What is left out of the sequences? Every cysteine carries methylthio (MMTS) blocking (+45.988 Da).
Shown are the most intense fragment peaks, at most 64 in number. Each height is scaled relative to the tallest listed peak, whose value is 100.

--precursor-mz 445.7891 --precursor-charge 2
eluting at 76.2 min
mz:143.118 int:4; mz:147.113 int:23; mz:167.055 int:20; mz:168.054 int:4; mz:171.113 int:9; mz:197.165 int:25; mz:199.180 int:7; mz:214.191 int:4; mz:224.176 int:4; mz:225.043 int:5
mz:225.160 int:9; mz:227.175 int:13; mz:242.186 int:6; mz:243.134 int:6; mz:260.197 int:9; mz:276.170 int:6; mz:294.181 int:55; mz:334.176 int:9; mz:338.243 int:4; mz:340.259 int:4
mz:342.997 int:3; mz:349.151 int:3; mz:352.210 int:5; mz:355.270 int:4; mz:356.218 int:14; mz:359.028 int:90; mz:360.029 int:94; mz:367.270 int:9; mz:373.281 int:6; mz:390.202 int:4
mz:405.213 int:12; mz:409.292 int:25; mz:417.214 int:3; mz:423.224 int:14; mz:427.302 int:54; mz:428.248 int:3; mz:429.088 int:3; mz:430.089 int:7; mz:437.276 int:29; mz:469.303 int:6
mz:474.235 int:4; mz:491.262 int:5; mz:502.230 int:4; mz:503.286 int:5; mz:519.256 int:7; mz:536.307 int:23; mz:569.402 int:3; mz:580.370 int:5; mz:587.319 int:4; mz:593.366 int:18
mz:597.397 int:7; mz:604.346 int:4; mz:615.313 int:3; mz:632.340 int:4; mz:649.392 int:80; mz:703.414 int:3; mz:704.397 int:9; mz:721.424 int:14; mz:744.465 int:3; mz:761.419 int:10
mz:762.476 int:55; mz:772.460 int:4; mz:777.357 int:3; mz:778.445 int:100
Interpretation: KIILEFK (99%)
Modifications: none | Monoisotopic mass: 889.5637 Da | Intensity explained: 38% | Protein: Probable helicase senataxin (Setx, A2AKX3) | Measured neutral mass: 889.564 Da
Peak assignments: 147.113: y1+, 214.191: a2+, 224.176: b2-H2O+, 225.160: b2-NH3+, 242.186: b2+, 276.170: y2-H2O+, 294.181: y2+, 338.243: b3-NH3+, 340.259: IIL internal, 355.270: b3+, 356.218: ILE internal, 390.202: LEF internal, 405.213: y3-H2O+, 423.224: y3+, 437.276: precursor-NH3++, 469.303: IILE internal, 503.286: ILEF internal, 536.307: y4+, 569.402: a5+, 580.370: b5-NH3+, 597.397: b5+, 649.392: y5+, 744.465: b6+, 762.476: y6+

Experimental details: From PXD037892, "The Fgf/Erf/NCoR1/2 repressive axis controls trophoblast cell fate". The sample was taken from Mus musculus. The study asks how Fgf/Erk signalling inhibition in mouse trophoblast stem cells turns the repressor Erf into a partner of the NCoR1/2 co-repressor complex to drive differentiation. Flag-tagged Erf or Tbl1x was pulled down from nuclear extracts of PD0325901-treated cells and interactors were identified by mass spectrometry. These two runs are Tbl1x-3xFlag pull-downs after PD treatment. Anti-FLAG M2 co-immunoprecipitation from nuclear extracts of Tbl1x-3xFlag trophoblast stem cells; on-bead trypsin/LysC digestion; nano RSLC coupled to Orbitrap Fusion Lumos or Q Exactive HF. Sample conditions: strain: TSGFP trophoblast stem cell line; material: trophoblast stem cells; genotype: Tbl1x-3xFlag overexpression; treatment: PD0325901; dose: 3 µM; extract: anti-FLAG co-immunoprecipitation of nuclear extract, on-bead digest; method: Orbitrap Fusion Lumos. Protease: trypsin. Fragmentation used: HCD.